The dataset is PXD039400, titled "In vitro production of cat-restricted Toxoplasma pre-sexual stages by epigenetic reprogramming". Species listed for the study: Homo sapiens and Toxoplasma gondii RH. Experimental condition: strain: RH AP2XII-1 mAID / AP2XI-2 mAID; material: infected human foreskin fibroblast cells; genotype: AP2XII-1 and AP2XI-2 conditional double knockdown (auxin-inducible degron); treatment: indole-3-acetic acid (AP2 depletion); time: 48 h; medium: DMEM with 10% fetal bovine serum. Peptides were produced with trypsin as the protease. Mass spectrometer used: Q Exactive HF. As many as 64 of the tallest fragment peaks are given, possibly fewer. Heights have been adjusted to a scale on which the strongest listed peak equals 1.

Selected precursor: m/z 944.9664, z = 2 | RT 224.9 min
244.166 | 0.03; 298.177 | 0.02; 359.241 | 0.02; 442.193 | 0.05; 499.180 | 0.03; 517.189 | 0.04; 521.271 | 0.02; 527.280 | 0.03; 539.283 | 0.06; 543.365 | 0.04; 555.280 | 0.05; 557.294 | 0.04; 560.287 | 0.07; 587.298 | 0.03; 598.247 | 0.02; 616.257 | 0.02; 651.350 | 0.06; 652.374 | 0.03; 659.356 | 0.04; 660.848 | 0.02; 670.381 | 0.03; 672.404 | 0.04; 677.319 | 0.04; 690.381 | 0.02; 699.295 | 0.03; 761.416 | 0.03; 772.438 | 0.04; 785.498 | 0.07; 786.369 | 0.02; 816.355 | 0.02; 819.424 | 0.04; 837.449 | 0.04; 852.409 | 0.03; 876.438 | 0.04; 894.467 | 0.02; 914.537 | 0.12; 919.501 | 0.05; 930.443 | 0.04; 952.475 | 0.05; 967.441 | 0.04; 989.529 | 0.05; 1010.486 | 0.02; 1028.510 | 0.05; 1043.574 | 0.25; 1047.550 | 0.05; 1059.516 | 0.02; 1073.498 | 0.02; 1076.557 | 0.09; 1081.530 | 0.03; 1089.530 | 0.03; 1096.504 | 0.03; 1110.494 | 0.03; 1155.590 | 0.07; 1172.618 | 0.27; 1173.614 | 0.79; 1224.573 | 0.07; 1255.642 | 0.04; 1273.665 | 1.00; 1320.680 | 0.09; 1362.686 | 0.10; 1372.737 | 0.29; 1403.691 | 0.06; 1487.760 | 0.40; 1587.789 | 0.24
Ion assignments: y3 = 359.241 | b6-18 = 499.180 | b6 = 517.189 | y5 = 543.365 | b7-18 = 598.247 | b7 = 616.257 | y6 = 672.404 | b8-18 = 699.295 | y8 = 914.537 | y9 = 1043.574 | y10-17 = 1155.590 | y10 = 1172.618 | y11 = 1273.665 | y12 = 1372.737 | y13 = 1487.760
Rank 1: SGAGEDVTEEELEAILAR
Confidence: near certain, 99%
Also possible: n/a
Mods: none
Formula: C78H129N21O33
Monoisotopic mass: 1887.9062 Da
Precursor mass error: +6.4 ppm
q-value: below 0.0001
Measured neutral mass: 1887.918 Da
Stretches of unproven order: S1-E5, E11-L12, A14-I15, L16-R18
Likely co-fragmented peptide: TSATLTIPQTDLPEADQQFLVGC[+57.0215]VPK, 3+, precursor 943.82. Ions: y2 = 244.166 | y5 = 560.287 | y6 = 659.356 | y7 = 772.438 | y14 = 1587.789